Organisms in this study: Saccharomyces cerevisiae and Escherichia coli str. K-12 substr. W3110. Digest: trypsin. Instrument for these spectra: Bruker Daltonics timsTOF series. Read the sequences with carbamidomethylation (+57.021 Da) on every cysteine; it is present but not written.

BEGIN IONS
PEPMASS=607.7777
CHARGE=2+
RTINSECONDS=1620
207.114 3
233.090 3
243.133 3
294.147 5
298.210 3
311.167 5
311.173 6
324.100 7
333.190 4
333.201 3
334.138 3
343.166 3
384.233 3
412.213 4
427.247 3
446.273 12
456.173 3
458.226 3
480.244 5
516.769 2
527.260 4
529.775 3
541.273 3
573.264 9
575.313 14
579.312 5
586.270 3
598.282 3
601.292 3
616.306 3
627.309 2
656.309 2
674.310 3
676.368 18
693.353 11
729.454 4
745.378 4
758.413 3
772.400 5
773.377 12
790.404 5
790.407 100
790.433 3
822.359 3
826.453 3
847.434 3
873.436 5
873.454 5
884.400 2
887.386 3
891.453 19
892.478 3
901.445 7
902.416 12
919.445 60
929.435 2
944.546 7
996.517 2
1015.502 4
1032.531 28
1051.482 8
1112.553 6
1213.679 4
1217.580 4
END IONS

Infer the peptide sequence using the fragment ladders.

Precursor m/z 607.7777, charge 2+, neutral mass 1213.541 Da.

y series, read from the C-terminus, beginning at water plus a proton (19.018):
y 480.244: +461.226 = a gap, left open
y 579.312: +99.068 = V
y 693.353: +114.041 = N
y 790.407: +97.054 = P
y 891.453: +101.046 = T
y 1051.482: +160.029 = C(+57.02)
Gap between the last y ion and the whole peptide (MH+): 163.07 = Y

What the steps support is YCTPNV(461.226 Da); they leave the rest open.

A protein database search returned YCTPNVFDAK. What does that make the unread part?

- FDAK: calculated 461.227, observed 461.226
Total: 1213.544 Da calculated, 1213.541 Da from the precursor.

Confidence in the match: 99%
Peak labels: b2 at 324.100 | internal FDA at 334.138 | y4 at 480.244 | internal PNVFD at 573.264 | y5 at 579.312 | y6 at 693.353 | y7-H2O at 772.400 | y7-NH3 at 773.377 | y7 at 790.407 | y8 at 891.453 | y9 at 1051.482